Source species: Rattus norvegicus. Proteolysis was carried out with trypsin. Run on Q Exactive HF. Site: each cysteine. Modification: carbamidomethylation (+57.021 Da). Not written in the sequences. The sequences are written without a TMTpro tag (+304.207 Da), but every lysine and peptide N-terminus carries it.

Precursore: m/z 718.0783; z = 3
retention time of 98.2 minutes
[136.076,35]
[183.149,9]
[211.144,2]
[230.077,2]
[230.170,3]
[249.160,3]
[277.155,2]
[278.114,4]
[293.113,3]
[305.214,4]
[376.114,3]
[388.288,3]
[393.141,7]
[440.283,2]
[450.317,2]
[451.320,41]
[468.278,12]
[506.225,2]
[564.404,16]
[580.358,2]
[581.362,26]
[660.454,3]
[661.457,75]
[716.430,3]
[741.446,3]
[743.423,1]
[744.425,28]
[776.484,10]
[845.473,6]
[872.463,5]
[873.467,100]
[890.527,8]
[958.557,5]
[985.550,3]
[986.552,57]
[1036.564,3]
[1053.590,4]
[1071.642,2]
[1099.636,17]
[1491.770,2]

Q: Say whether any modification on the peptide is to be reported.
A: No modification to report.

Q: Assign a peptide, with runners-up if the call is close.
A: YLYELLYNDPIK (0.99)

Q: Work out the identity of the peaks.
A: 136.076 [Imm-Y], 183.149 [internal PI-28], 211.144 [internal PI], 230.077 [internal ND], 249.160 [internal LY-28], 277.155 [internal LY], 278.114 [internal YN], 293.113 [internal YE], 305.214 [intact tag], 393.141 [internal YND], 440.283 [a1], 451.320 [y1], 468.278 [b1], 506.225 [internal LYND], 564.404 [y2], 581.362 [b2], 661.457 [y3], 716.430 [a3], 744.425 [b3], 776.484 [y4], 845.473 [a4], 873.467 [b4], 890.527 [y5], 958.557 [a5], 986.552 [b5], 1036.564 [y6-17], 1053.590 [y6], 1071.642 [a6], 1099.636 [b6], 1491.770 [b9]